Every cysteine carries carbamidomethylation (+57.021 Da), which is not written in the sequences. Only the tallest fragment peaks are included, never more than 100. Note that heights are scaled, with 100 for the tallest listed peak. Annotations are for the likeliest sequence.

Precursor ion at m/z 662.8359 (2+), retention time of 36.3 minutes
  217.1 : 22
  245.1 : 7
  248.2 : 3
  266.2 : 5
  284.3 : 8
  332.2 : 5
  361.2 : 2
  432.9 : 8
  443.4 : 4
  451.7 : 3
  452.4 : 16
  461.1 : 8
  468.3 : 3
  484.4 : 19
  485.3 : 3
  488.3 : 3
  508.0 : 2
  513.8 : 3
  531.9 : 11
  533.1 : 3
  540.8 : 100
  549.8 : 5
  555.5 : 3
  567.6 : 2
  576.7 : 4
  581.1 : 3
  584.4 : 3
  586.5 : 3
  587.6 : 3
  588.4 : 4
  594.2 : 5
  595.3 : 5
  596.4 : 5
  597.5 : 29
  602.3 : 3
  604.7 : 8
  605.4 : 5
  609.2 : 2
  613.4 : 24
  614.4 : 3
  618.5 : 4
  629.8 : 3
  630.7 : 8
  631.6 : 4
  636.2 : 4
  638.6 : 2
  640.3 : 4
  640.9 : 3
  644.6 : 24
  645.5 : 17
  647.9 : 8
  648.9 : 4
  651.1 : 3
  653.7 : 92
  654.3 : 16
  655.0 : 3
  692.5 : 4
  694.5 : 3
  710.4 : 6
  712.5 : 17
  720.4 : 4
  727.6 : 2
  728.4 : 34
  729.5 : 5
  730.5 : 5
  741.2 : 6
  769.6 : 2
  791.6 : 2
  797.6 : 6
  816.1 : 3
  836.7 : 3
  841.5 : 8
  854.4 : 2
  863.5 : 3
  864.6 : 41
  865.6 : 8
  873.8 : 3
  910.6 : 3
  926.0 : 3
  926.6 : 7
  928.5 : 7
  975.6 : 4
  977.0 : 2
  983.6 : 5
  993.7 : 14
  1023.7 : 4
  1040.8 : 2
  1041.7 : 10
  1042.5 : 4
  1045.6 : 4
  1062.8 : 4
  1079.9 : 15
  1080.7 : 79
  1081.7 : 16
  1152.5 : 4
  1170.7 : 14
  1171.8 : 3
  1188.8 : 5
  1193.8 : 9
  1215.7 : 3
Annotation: {"284.3": "y_2 +EK[+8.0142]", "484.4": "y_4 +SI", "613.4": "y_5 +E", "728.4": "y_6 +D", "864.6": "y_7 +K[+8.0142]", "432.9": "y_7++", "993.7": "y_8 +E", "1080.7": "y_9 +S", "540.8": "y_9++", "1193.8": "y_10 +I", "332.2": "b_3 +MIS", "597.5": "b_5 +EK[+8.0142]", "712.5": "b_6 +D", "841.5": "b_7 +E", "928.5": "b_8 +S", "1041.7": "b_9 +I", "1170.7": "b_10 +E", "596.4": "y_5-NH3", "975.6": "y_8-H2O", "531.9": "y_9-H2O++", "443.4": "b_4-H2O", "694.5": "b_6-H2O", "910.6": "b_8-H2O", "1023.7": "b_9-H2O", "653.7": "precursor-H2O++", "485.3": "y_4 isotope", "614.4": "y_5 isotope", "729.5": "y_6 isotope", "865.6": "y_7 isotope", "1042.5": "b_9 isotope", "1081.7": "y_9 isotope", "1171.8": "b_10 isotope"}
Top hit: MISEK[+8.0142]DESIEK[+8.0142]
Estimated confidence: 0.99
Formula: C42[13C]12H93N9[15N]4O22S
Calculated mass: 1323.6563 Da
Share of listed intensity explained: 63%
Bonds covered: 10 of 10
Protein match: Uncharacterized protein (NWMN_2283, A0A0H3KA78)
Protein positions: 50-60
Measured neutral mass: 1323.657 Da
Stretches of unproven order: none

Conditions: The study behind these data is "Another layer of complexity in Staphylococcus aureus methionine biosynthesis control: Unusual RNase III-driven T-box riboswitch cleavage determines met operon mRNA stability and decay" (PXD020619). Organism: Staphylococcus aureus subsp. aureus str. Newman. Enzyme used for proteolysis: trypsin. These are CID spectra. Fragment masses are of low resolution, good to about 0.5 m/z.